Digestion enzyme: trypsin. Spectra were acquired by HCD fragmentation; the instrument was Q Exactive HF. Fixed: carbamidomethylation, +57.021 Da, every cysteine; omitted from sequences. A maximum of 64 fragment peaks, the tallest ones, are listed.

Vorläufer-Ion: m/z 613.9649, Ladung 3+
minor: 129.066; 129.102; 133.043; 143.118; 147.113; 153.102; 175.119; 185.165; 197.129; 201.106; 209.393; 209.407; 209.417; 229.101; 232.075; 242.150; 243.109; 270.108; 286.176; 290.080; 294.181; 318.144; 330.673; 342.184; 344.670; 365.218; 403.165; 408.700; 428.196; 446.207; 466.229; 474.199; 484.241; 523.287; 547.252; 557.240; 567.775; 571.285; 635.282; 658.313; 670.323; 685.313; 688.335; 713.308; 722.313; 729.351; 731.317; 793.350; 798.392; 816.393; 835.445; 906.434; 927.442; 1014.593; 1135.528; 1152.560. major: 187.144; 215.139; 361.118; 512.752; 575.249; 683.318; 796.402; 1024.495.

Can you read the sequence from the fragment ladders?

The neutral mass calculated from the precursor m/z 613.9649 and charge 3+ is 1838.873 Da.

y series (read from the C-terminus; start 19.018, water plus a proton):
y1 147.113: +128.095 = K
y2 294.181: +147.068 = F
y3 365.218: +71.037 = A
y5 523.287: +158.069 = a gap that fits A + S, or G + T (order open)
y6 683.318: +160.031 = C(+57.02)
y7 796.402: +113.084 = L/I
y8 927.442: +131.040 = M
y9 1024.495: +97.053 = P
y10 1152.560: +128.065 = Q
Remaining mass between the last y ion and MH+: 687.32 = a stretch that the mass alone does not identify

b series, read from the N-terminus, starting from a proton (1.007):
b2 215.139: +214.132 = a gap that fits L/I + T (order open)
b3 286.176: +71.037 = A
b4 446.207: +160.031 = C(+57.02)
b5 575.249: +129.042 = E
b6 688.335: +113.086 = L/I
b7 816.393: +128.058 = Q

What the steps support is <214.132>ACELQPMLC<158.069>AFK; they leave the rest open. Leu and Ile weigh the same, so both are written L.

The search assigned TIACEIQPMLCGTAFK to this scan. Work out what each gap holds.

Gap 214.132 -> TI (214.132)
Gap 158.069 -> GT (158.069)
Calculated mass 1838.873 Da; observed 1838.873 Da.

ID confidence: 99%
Annotated peaks: 129.102: y1-H2O | 133.043: immonium C(cam) | 147.113: y1 | 187.144: a2 | 197.129: b2-H2O | 201.106: internal PM-CO | 215.139: b2 | 229.101: internal PM | 232.075: internal AC | 242.150: internal IQ | 286.176: b3 | 290.080: internal CE | 294.181: y2 | 342.184: internal PML | 361.118: internal ACE | 365.218: y3 | 403.165: internal CEI | 428.196: b4-H2O | 446.207: b4 | 474.199: internal IACE | 512.752: y9(2+) | 523.287: y5 | 547.252: a5 | 557.240: b5-H2O | 567.775: y10-H2O(2+) | 575.249: b5 | 670.323: b6-H2O | 683.318: y6 | 688.335: b6 | 796.402: y7 | 816.393: b7 | 927.442: y8 | 1024.495: y9 | 1135.528: y10-NH3 | 1152.560: y10